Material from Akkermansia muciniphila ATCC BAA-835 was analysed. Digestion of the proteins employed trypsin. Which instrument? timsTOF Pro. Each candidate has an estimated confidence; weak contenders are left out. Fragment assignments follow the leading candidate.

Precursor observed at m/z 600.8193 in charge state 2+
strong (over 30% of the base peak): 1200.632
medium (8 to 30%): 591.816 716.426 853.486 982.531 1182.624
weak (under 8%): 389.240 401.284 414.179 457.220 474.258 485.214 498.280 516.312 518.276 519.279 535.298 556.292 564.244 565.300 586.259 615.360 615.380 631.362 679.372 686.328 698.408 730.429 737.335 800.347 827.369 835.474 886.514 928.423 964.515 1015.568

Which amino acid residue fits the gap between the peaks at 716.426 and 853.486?
With a residue mass of 137.059, histidine (H) matches the gap of 137.060.

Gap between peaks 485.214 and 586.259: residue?
Delta = 101.045; match: threonine (T) (residue mass 101.048).

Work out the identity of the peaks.
401.284: y3, 516.312: y4, 615.380: y5, 716.426: y6, 853.486: y7, 982.531: y8, 565.300: y9++, 485.214: b4, 586.259: b5, 800.347: b7, 457.220: b8++, 698.408: y6-H2O, 835.474: y7-H2O, 964.515: y8-H2O, 556.292: y9-H2O++, 591.816: prec-H2O++, 1200.632: prec

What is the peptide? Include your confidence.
{"AFEHTVDLLR": 0.99}

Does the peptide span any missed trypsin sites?
Missed sites: 0.